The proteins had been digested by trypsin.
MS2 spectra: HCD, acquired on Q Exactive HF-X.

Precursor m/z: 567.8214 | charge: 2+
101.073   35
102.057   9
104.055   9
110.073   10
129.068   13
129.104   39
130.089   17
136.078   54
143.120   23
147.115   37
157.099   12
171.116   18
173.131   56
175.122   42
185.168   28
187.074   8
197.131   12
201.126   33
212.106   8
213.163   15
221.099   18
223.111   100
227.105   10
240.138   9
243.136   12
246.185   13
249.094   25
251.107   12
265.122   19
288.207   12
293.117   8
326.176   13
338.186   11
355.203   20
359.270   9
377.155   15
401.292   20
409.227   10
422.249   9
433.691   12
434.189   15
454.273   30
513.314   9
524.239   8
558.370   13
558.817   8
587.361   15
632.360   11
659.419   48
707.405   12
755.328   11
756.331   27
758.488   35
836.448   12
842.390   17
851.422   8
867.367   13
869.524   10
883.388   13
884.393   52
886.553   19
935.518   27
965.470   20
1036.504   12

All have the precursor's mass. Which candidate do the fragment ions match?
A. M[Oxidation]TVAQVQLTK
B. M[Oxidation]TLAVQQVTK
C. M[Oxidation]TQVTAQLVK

Option C.

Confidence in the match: 99%
Marked peaks: 659.419 -> y6, 129.104 -> y1-18, 147.115 -> y1, 758.488 -> y7, 101.073 -> immonium Q, 249.094 -> b2, 886.553 -> y8, 221.099 -> a2, 130.089 -> y1-17, 377.155 -> b3, 558.370 -> y5, 246.185 -> y2, 869.524 -> y8-17, 359.270 -> y3, 104.055 -> immonium M, 558.817 -> precursor-18(2+)